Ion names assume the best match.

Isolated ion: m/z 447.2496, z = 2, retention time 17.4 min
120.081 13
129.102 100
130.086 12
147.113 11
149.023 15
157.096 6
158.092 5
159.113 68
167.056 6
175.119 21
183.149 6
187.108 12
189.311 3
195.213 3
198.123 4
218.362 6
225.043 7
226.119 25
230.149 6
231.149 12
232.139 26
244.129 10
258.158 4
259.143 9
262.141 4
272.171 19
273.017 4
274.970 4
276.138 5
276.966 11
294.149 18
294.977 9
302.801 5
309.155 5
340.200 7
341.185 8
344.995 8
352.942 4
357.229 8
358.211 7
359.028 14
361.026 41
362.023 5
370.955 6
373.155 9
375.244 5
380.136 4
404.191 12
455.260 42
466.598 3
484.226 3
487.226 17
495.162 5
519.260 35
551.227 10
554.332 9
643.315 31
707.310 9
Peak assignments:
* 147.113 = y(1)+
* 294.149 = y(2)+
* 519.260 = y(4)+
* 375.244 = b(3)+
* 129.102 = y(1)-H2O+
* 130.086 = y(1)-NH3+
* 230.149 = y(2)-CH4SO+
* 276.138 = y(2)-H2O+
* 554.332 = y(5)-CH4SO+
* 258.158 = b(2)-H2O+
* 259.143 = b(2)-NH3+
* 357.229 = b(3)-H2O+
* 358.211 = b(3)-NH3+
* 455.260 = b(4)-NH3+
* 373.155 = int. PQM(+15.99)
* 120.081 = Imm-F
Assignment: KFVPQM(+15.99)K
Probability correct: 90%
Modified residues: oxidation on M6
Elemental formula: C41H68N10O10S
Error: +0.7 ppm
Intensity explained: 38%
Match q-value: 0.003
Species: Proteus mirabilis
Neutral mass: 892.485 Da
Likely interfering peptide: SVGVM(+15.99)GDGR (2+), giving y(1)+ 175.119, b(2)+ 187.108, y(2)+ 232.139, b(3)+ 244.129, y(4)+ 404.191, y(5)+ 551.227, y(7)+ 707.310

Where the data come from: Species in the dataset: Candida albicans and Proteus mirabilis HI4320. Sample details: strain: HI4320; medium: KBM cell culture medium; treatment: none (unconditioned medium); time: 5 h. enzyme=trypsin. Instrument | Q Exactive HF.